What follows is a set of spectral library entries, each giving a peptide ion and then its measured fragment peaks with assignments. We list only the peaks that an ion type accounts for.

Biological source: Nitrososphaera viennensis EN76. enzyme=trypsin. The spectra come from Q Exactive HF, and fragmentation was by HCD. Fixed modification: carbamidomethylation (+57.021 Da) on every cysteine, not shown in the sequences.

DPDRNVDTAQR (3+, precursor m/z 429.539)
175.119	41	y1
185.091	37	a2
303.176	36	y2
349.166	32	b6++
374.214	57	y3
475.262	84	y4
483.228	25	int(PDRN)
528.761	26	y9-H2O++
537.766	100	y9++
590.287	62	y5
598.258	46	b5
Reliability: 0.99

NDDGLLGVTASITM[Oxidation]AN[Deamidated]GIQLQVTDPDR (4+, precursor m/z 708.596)
175.118	21	y1
201.122	4	int(VT)
230.077	15	b2
242.149	24	int(IQ)
249.089	8	int(TM[Oxidation])
286.138	7	int(DGL)
329.181	8	int(QVT)
387.197	100	y3
402.124	13	b4
406.696	7	y7-H2O++
487.214	6	a5
502.224	16	y4
515.208	15	b5
603.271	74	y5
628.289	13	b6
668.288	6	b7-NH3
685.316	7	b7
702.339	75	y6
714.349	4	y13++
756.383	5	a8
767.352	7	b8-NH3
784.378	18	b8
813.376	12	y7-NH3
830.398	42	y7
838.393	5	y15++
867.419	6	b9-H2O
885.426	5	b9
943.484	31	y8
1025.487	7	b11-H2O
1043.498	8	b11
1071.536	19	y9
1356.667	10	y12
1427.716	5	y13
Reliability: 0.95

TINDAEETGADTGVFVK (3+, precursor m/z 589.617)
120.080	12	F immonium
129.065	6	int(GA)
129.102	9	y1-H2O
130.086	8	y1-NH3
131.081	3	int(TG-CO)
141.065	3	int(TG-H2O)
147.112	20	y1
159.076	11	int(TG)
187.071	6	int(DA)
187.143	100	a2
189.086	4	int(DT-CO)
201.086	6	int(AE)
215.138	26	b2
217.081	4	int(DT)
219.148	3	int(VF-CO)
228.133	2	int(IN)
230.076	18	int(ND)
241.081	5	int(EE-H2O)
244.092	4	int(GAD)
246.180	10	y2
247.143	3	int(VF)
258.144	4	int(TGV)
259.092	4	int(EE)
301.113	17	int(NDA)
304.165	5	int(GVF)
325.697	2	y6++
329.181	3	b3
330.127	3	int(AEE)
345.140	5	int(TGAD)
373.171	3	int(DTGV)
374.204	3	y7-H2O++
393.248	22	y3
405.213	4	int(TGVF)
430.155	11	int(NDAE)
438.234	3	y9-H2O++
444.208	9	b4
487.249	2	a5
488.757	3	y10-H2O++
492.318	3	y4
497.233	6	b5-H2O
497.763	4	y10++
498.219	2	b5-NH3
515.244	7	b5
549.338	22	y5
616.291	2	a6
626.274	7	b6-H2O
644.285	9	b6
650.385	26	y6
653.312	3	y13-H2O++
747.403	5	y7-H2O
755.316	5	b7-H2O
765.412	48	y7
767.851	5	y15-H2O++
773.327	8	b7
836.449	19	y8
875.463	6	y9-H2O
893.470	43	y9
913.384	4	b9-H2O
931.397	2	b9
976.508	4	y10-H2O
994.519	14	y10
1105.549	7	y11-H2O
1123.558	5	y11
1234.586	3	y12-H2O
1252.604	3	y12
Reliability: 0.99